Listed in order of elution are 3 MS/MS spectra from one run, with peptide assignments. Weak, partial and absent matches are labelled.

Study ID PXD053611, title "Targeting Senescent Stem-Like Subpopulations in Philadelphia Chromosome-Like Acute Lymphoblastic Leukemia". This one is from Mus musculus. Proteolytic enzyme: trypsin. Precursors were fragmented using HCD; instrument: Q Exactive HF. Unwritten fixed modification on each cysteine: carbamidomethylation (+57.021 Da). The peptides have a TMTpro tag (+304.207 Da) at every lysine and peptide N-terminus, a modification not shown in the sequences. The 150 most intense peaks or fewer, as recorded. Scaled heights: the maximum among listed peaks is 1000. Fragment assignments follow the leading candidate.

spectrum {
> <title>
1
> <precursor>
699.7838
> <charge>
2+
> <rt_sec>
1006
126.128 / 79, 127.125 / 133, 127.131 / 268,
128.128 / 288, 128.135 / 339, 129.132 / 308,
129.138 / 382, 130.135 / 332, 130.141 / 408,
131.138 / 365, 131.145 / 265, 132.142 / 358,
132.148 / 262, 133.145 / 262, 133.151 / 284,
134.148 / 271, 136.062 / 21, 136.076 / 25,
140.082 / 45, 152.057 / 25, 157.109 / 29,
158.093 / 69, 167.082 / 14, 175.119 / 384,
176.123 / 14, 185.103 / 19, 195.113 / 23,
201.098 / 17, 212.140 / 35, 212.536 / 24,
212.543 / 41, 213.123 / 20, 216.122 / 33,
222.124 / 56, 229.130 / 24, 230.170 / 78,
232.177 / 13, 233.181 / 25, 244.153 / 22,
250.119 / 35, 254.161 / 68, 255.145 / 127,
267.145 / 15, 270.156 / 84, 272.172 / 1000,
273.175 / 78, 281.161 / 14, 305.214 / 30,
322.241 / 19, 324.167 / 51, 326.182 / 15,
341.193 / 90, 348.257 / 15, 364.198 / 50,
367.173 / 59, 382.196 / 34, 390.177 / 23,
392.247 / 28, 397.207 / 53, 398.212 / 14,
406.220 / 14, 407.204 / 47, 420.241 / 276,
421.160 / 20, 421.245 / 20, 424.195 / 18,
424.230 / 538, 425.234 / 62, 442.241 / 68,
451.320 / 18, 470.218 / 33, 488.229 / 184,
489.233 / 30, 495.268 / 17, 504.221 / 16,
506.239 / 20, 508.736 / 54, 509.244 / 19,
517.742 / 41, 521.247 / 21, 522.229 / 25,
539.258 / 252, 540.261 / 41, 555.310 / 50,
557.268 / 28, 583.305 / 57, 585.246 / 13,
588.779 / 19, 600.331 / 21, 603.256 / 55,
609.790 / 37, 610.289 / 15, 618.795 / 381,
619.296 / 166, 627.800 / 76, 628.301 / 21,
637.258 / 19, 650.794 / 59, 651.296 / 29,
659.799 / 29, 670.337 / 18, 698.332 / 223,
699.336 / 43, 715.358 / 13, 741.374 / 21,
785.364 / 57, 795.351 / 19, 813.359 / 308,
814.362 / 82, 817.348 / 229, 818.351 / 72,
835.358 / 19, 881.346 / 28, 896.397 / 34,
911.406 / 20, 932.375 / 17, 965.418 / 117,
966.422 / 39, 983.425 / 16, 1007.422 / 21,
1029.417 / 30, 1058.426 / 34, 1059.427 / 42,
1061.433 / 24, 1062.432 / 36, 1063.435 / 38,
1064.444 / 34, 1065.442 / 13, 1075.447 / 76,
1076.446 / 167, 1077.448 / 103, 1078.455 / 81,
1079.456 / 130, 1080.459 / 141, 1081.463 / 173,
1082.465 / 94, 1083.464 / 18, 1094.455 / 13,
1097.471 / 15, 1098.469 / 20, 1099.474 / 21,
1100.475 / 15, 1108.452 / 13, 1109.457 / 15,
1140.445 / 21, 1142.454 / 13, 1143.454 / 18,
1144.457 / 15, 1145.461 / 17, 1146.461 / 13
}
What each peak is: 175.12 y1+ +R, 272.17 y2+ +P, 420.24 b1+ +D, 583.31 b2+ +Y, 813.36 b4+ +DD, 157.11 y1-H2O+, 158.09 y1-NH3+, 254.16 y2-H2O+, 255.15 y2-NH3+, 341.19 y3-H3PO4+, 421.16 y3-H2O+, 488.23 y4-H3PO4+, 603.26 y5-H3PO4+, 881.35 y7-H3PO4+, 795.35 b4-H2O+, 896.40 b5-CH4SO+, 1029.42 b6-H3PO4+, 392.25 a1+, 555.31 a2+, 670.34 a3+, 785.36 a4+, 650.79 precursor-H3PO4++, 136.08 imm. Y, 305.21 whole tag, 126.13 reporter, 127.13 reporter, 127.13 reporter, 128.13 reporter, 128.14 reporter, 129.13 reporter, 129.14 reporter, 130.14 reporter, 130.14 reporter, 131.14 reporter, 131.15 reporter, 132.14 reporter, 132.15 reporter, 133.15 reporter, 133.15 reporter, 134.15 reporter, 176.12 y1+ 13C, 273.18 y2+ 13C, 421.25 b1+ 13C, 489.23 y4-H3PO4+ 13C, 651.30 precursor-H3PO4++ 13C, 814.36 b4+ 13C
Putative peptide: DYDDM(ox)S(ph)PR - high
Error: +2.5 ppm | Source protein: Heterogeneous nuclear ribonucleoprotein K (Hnrnpk, P61979) | Order taken from the database: M5-S6

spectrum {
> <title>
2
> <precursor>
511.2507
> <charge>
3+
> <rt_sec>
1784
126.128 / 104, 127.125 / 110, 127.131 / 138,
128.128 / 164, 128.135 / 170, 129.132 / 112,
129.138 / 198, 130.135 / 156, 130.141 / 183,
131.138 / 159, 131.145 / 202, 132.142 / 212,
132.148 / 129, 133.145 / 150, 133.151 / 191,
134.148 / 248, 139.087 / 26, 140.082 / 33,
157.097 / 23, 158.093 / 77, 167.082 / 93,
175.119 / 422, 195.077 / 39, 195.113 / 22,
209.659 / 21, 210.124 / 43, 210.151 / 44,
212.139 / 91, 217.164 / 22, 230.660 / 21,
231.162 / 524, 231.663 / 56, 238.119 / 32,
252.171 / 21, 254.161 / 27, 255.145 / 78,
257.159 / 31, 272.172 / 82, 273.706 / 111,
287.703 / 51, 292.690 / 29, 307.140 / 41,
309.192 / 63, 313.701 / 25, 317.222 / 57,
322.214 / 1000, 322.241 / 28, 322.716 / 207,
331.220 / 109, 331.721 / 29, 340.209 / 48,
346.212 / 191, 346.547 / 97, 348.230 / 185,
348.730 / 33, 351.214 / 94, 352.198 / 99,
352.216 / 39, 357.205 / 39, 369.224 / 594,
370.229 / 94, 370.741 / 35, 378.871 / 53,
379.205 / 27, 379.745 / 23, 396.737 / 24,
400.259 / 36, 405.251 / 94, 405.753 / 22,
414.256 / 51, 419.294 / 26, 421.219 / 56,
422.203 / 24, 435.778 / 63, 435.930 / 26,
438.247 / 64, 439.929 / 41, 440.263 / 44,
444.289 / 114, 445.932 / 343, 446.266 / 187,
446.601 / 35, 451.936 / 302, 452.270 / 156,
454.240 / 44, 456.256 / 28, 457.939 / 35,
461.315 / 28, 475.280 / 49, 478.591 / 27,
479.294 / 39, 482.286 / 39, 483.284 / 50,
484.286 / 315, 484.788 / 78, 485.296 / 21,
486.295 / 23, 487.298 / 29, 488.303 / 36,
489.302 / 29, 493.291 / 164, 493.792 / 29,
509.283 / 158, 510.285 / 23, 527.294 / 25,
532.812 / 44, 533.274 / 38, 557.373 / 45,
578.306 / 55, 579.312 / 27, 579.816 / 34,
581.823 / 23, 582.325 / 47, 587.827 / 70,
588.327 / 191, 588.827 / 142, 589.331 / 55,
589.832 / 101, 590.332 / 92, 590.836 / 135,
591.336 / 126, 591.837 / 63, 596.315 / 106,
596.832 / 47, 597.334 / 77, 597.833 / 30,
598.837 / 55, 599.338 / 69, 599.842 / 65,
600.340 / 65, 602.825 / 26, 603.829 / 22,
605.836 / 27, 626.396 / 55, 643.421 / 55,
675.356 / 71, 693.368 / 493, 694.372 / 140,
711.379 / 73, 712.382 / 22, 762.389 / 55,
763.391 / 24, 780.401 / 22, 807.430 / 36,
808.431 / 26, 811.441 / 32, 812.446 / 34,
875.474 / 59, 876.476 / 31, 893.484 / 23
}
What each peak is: 175.12 y1+ +R, 272.17 y2+ +P, 369.22 y3+ +P, 456.26 y4+ +S, 527.29 y5+ +A, 461.32 b1+ +R, 231.16 b1++, 287.70 b2++ +L, 158.09 y1-NH3+, 254.16 y2-H2O+, 255.15 y2-NH3+, 351.21 y3-H2O+, 352.20 y3-NH3+, 438.25 y4-H2O+, 509.28 y5-H2O+, 596.32 y6-H3PO4+, 693.37 y7-H3PO4+, 557.37 b2-NH3+, 643.42 b3-H3PO4+, 322.21 b3-H3PO4++, 370.74 b4-H3PO4++, 454.24 b5-H3PO4++, 533.27 b7-H3PO4++, 478.59 precursor-H3PO4+++, 195.11 int. PP, 126.13 reporter, 127.13 reporter, 127.13 reporter, 128.13 reporter, 128.14 reporter, 129.13 reporter, 129.14 reporter, 130.14 reporter, 130.14 reporter, 131.14 reporter, 131.15 reporter, 132.14 reporter, 132.15 reporter, 133.15 reporter, 133.15 reporter, 134.15 reporter, 231.66 b1++ 13C, 322.72 b3-H3PO4++ 13C, 352.22 y3-H2O+ 13C, 370.23 y3+ 13C, 510.29 y5-H2O+ 13C, 694.37 y7-H3PO4+ 13C
Putative peptide: RLS(ph)PS(ph)ASPPR - fairly high; else RLS(ph)PSAS(ph)PPR - very low
Error: +1.4 ppm | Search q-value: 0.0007 | Source protein: Serine/arginine repetitive matrix protein 1 (Srrm1, Q52KI8) | Order taken from the database: S3-S5

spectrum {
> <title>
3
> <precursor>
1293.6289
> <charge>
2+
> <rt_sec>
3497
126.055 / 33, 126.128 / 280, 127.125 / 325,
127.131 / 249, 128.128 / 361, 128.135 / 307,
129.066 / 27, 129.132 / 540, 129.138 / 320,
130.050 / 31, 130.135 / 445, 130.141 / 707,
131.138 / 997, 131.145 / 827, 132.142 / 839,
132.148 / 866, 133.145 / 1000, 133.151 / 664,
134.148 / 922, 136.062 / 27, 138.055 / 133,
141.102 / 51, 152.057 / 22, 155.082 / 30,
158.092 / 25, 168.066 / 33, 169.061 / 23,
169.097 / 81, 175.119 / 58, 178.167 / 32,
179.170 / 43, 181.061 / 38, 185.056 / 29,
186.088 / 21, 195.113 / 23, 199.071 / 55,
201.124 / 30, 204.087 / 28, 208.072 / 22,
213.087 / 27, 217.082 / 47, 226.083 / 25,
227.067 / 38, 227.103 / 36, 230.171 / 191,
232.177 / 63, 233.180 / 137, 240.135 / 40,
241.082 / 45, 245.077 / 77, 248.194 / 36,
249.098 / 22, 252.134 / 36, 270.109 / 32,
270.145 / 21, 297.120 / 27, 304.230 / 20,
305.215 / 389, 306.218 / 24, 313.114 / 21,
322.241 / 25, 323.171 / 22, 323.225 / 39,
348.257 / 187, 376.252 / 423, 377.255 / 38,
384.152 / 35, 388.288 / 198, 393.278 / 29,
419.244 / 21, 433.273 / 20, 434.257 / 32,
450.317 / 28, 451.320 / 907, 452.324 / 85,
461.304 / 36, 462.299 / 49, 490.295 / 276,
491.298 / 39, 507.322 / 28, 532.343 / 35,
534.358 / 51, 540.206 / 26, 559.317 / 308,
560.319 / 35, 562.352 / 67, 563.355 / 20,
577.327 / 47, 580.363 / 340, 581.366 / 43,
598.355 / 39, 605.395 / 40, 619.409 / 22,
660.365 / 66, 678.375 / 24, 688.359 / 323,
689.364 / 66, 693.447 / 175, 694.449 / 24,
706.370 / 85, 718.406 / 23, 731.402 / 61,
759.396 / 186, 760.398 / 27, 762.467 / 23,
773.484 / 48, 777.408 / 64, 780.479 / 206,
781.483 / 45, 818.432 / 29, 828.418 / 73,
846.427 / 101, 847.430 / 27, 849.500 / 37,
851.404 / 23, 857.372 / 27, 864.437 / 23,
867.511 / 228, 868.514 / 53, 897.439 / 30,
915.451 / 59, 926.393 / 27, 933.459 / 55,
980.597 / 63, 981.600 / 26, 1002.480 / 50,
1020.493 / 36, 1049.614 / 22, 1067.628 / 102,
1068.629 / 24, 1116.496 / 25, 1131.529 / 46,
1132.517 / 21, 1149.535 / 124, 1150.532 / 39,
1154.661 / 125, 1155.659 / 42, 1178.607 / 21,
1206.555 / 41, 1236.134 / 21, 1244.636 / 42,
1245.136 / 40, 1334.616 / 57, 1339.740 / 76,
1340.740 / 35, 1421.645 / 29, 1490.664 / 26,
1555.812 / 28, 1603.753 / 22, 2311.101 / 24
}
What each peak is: 451.32 y1+ +K, 580.36 y2+ +E, 693.45 y3+ +L, 780.48 y4+ +S, 867.51 y5+ +S, 980.60 y6+ +L, 1067.63 y7+ +S, 1154.66 y8+ +S, 1339.74 y10+ +GQ, 1555.81 y12+ +SE, 376.25 b1+ +A, 490.30 b2+ +N, 577.33 b3+ +S, 706.37 b4+ +E, 777.41 b5+ +A, 864.44 b6+ +S, 562.35 y2-H2O+, 762.47 y4-H2O+, 849.50 y5-H2O+, 1049.61 y7-H2O+, 559.32 b3-H2O+, 688.36 b4-H2O+, 759.40 b5-H2O+, 846.43 b6-H2O+, 933.46 b7-H3PO4+, 1020.49 b8-H3PO4+, 1149.54 b9-H3PO4+, 1206.56 b10-H3PO4+, 1334.62 b11-H3PO4+, 1421.65 b12-H3PO4+, 348.26 a1+, 462.30 a2+, 678.38 a4+, 1244.64 precursor-H3PO4++, 158.09 int. GQ-CO, 186.09 int. GQ, 199.07 int. SE-H2O, 201.12 int. SL, 217.08 int. SE, 305.22 whole tag, 126.13 reporter, 127.13 reporter, 127.13 reporter, 128.13 reporter, 128.14 reporter, 129.13 reporter, 129.14 reporter, 130.14 reporter, 130.14 reporter, 131.14 reporter, 131.15 reporter, 132.14 reporter, 132.15 reporter, 133.15 reporter, 133.15 reporter, 134.15 reporter, 306.22 whole tag 13C, 377.26 b1+ 13C, 452.32 y1+ 13C, 491.30 b2+ 13C, 560.32 b3-H2O+ 13C, 563.36 y2-H2O+ 13C, 581.37 y2+ 13C, 689.36 b4-H2O+ 13C, 694.45 y3+ 13C, 760.40 b5-H2O+ 13C, 781.48 y4+ 13C, 847.43 b6-H2O+ 13C, 868.51 y5+ 13C, 981.60 y6+ 13C, 1068.63 y7+ 13C, 1150.53 b9-H3PO4+ 13C, 1155.66 y8+ 13C, 1245.14 precursor-H3PO4++ 13C, 1340.74 y10+ 13C
Putative peptide: ANSEASS(ph)SEGQSSLSSLEK - medium; else ANSEAS(ph)SSEGQSSLSSLEK - very low; else ANS(ph)EASSSEGQSSLSSLEK - very low
Source protein: Transcription factor Gibbin (Ahdc1, Q6PAL7)